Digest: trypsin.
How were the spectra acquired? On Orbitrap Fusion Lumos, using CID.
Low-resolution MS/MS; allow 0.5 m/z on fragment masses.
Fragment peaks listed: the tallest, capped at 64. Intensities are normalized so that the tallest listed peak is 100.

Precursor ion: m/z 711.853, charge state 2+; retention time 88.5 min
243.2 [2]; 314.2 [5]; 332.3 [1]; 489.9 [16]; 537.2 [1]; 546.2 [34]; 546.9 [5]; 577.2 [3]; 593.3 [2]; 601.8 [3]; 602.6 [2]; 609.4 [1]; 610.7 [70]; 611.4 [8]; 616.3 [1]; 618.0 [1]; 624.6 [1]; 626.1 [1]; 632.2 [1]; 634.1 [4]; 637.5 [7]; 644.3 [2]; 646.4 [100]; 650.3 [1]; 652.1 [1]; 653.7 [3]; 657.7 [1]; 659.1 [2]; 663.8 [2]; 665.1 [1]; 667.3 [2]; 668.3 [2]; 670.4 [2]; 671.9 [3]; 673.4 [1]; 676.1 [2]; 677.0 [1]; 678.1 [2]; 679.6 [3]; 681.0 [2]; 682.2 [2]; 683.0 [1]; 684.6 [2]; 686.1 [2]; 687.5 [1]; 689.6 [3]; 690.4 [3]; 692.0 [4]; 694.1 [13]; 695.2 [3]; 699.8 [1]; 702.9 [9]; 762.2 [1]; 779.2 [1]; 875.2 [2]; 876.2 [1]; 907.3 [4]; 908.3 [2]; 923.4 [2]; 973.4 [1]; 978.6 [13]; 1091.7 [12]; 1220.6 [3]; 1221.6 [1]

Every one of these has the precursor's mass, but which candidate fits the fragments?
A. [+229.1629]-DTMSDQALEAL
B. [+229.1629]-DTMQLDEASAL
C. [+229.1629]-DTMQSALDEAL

A, that is, [+229.1629]-DTMSDQALEAL. Matched b and y ions: 8 for A, 3 for B and 4 for C.

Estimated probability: 99%
Peak identities:
  314.2 y3-H2O+
  577.2 b3+
  646.4 b4-H2O+
  702.9 precursor-H2O++
  907.3 b6+
  908.3 b6+ iso1
  978.6 b7+
  1091.7 b8+
  1220.6 b9+
  1221.6 b9+ iso1